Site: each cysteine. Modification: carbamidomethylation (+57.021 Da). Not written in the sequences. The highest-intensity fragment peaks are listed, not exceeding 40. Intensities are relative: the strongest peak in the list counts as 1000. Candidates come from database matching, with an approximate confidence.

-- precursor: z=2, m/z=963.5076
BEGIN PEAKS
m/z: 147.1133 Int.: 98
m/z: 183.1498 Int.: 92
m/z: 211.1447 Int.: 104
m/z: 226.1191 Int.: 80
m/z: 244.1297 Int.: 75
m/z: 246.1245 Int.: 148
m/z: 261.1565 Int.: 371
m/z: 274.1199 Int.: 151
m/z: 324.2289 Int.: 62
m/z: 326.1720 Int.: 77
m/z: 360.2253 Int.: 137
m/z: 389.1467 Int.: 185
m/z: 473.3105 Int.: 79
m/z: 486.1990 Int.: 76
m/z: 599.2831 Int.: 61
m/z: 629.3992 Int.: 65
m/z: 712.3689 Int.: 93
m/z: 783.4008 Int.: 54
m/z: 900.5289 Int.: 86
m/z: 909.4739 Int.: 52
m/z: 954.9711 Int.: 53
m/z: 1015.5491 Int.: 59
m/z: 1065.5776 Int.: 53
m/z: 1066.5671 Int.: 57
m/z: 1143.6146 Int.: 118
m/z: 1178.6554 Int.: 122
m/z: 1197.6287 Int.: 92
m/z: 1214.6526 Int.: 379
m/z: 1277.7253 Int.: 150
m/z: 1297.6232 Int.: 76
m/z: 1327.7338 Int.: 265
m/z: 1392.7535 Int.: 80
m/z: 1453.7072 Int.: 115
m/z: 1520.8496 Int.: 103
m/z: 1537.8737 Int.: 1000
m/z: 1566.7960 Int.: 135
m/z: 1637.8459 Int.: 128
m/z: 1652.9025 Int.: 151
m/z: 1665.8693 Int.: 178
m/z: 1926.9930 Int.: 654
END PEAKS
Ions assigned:
y1 147.1133
y2 261.1565
y3 360.2253
y4 473.3105
y6 629.3992
y8 900.5289
y9 1015.5491
y10 1143.6146
y11 1214.6526
y12 1327.7338
y14 1537.8737
y15 1652.9025
b2 274.1199
b3 389.1467
b4 486.1990
b5 599.2831
b6 712.3689
b7 783.4008
b11 1297.6232
b13 1453.7072
b14 1566.7960
b15 1665.8693
y2-NH3 244.1297
y11-NH3 1197.6287
y14-NH3 1520.8496
a2 246.1245
internal-PL-CO 183.1498
internal-PL 211.1447
internal-PLL 324.2289
internal-DPL 326.1720
Possible peptides: {"SWDPLLAQDRDGVLVNK": "99%"}
Modifications: none
Molecular formula: C85H136N24O27
Mass error: -0.0 ppm
Explained intensity: 77%
Cleavages seen: 13 of 16
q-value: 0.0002
Protein match: Pyruvate dehydrogenase E1 component (aceE1, A0ABY3Z6V9)
Protein positions: 312-328
Taxon: Streptomyces rimosus
Precursor neutral mass: 1925.001 Da

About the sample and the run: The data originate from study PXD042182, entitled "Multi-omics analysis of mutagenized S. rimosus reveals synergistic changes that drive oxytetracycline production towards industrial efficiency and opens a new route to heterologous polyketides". The sample was obtained from Streptomyces rimosus subsp. rimosus. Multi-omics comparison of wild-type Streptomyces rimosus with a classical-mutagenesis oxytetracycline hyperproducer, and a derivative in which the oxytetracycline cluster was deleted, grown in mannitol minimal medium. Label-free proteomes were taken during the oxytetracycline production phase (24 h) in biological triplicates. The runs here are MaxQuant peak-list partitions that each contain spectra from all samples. Conditions of this sample: material: cells. Protease used: trypsin. Instrument: Q Exactive HF. Fragment m/z values are singly charged equivalents where a charge could be assigned, and as recorded otherwise.